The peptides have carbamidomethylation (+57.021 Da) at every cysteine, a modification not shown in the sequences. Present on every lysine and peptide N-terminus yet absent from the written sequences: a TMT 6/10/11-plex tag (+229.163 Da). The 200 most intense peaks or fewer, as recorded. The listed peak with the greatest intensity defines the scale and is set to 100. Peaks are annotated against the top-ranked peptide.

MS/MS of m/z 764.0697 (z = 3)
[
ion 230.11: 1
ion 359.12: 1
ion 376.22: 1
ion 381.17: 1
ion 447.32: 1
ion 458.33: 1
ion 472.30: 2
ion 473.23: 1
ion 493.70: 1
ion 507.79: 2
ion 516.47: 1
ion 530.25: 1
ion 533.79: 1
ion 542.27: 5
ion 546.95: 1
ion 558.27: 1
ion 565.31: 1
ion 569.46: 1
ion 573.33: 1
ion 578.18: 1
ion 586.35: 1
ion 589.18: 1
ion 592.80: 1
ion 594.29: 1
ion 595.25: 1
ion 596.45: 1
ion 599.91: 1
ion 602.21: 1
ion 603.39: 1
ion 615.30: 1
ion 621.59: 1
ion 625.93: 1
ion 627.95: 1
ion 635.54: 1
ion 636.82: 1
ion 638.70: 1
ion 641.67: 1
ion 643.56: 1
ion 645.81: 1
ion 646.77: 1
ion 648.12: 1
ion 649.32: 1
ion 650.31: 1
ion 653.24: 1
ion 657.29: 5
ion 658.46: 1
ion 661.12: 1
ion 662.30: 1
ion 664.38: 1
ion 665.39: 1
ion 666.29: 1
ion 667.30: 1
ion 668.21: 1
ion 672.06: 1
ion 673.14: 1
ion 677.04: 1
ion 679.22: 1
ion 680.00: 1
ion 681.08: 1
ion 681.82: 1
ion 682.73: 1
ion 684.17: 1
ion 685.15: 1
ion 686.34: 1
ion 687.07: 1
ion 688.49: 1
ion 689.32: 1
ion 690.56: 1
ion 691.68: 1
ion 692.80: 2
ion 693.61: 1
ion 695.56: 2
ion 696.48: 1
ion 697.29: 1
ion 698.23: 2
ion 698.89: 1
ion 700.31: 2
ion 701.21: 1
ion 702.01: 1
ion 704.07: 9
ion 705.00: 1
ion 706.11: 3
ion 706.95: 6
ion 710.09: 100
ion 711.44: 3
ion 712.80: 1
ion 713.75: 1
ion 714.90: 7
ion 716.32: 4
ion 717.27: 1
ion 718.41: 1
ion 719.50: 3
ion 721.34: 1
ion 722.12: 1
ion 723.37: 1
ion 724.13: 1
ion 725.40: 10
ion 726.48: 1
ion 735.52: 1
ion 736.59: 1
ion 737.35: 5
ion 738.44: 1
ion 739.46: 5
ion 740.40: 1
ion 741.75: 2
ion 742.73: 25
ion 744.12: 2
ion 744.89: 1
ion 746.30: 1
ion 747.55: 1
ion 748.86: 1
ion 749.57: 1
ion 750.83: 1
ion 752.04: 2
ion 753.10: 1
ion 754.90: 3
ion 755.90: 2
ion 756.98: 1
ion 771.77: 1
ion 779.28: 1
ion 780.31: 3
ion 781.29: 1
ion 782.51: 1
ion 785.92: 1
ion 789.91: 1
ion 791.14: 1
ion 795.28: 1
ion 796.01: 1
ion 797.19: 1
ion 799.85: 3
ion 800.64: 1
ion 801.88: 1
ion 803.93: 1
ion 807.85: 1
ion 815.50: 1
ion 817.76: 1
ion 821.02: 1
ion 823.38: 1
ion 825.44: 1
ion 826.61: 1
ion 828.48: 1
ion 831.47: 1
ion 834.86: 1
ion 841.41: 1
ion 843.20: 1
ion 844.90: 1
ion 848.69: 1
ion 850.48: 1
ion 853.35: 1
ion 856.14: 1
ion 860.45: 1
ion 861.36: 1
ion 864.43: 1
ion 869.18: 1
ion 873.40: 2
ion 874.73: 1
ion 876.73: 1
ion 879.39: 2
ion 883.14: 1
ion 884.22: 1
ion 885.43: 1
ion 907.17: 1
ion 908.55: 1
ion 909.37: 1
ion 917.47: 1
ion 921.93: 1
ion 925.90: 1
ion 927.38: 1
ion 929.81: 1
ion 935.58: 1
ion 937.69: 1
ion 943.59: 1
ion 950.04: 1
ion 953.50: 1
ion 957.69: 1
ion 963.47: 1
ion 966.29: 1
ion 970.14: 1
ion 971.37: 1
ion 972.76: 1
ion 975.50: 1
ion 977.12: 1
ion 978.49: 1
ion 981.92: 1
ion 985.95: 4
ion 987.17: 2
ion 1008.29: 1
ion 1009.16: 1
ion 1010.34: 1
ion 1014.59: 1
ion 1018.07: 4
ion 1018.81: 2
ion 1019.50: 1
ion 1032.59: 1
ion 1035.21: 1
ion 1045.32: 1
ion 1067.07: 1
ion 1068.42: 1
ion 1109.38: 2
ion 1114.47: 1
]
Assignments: -
Likeliest peptide: unassigned

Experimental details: Derived from Homo sapiens. Sample conditions: material: liver biopsy; clinical group: chronic hepatitis C virus infection; treatment: before and after direct-acting antiviral therapy mixed in TMT plex. Spectra were acquired on Orbitrap Fusion. Fragment m/z values are accurate only to about 0.5.